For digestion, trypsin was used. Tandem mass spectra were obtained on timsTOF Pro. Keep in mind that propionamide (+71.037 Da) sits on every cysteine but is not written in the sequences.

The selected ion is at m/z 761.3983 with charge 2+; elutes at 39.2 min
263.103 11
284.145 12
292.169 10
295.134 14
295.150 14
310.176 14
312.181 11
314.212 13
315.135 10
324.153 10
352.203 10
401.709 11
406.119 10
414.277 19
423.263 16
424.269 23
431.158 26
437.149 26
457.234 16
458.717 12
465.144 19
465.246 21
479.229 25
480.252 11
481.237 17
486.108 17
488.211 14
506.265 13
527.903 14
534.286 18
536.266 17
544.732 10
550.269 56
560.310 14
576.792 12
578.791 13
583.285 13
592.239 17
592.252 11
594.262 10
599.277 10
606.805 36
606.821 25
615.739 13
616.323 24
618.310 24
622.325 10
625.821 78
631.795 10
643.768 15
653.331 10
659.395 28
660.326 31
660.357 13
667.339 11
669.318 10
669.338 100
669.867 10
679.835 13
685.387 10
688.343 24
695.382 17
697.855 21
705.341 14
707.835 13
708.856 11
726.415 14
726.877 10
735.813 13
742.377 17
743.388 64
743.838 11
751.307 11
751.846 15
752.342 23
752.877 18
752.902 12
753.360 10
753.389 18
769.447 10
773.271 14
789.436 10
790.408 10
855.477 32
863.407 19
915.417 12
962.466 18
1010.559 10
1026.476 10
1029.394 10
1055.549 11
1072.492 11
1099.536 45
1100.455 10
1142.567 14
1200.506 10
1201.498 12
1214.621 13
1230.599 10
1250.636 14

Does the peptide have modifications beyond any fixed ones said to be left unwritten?
No modification to report.

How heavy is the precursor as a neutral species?
Using (m/z − 1.00728) × 2, the mass is 1520.782 Da.

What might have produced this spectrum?
ALSPNNHEVHIYK (0.99)

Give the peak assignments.
y11^2+ at 669.338, y10^2+ at 625.821, b10^2+ at 550.269, b10 at 1099.536, b11^2+ at 606.805, y11-H2O^2+ at 660.326, y5 at 659.395, b12^2+ at 688.343, b5-H2O at 465.246, b8 at 863.407, prec-NH3^2+ at 752.877, b9 at 962.466, y3 at 423.263, y2 at 310.176, y4 at 560.310, y10 at 1250.636, b12-NH3^2+ at 679.835, int(PNNHE) at 592.252, y2-H2O at 292.169

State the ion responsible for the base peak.
Assignment for m/z 669.338: y11^2+, i.e. the last 11 residues (SPNNHEVHIYK), charge 2+.

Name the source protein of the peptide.
Actin-related protein 2/3 complex subunit 1A (ARPC1A, Q92747), residues 24 to 36.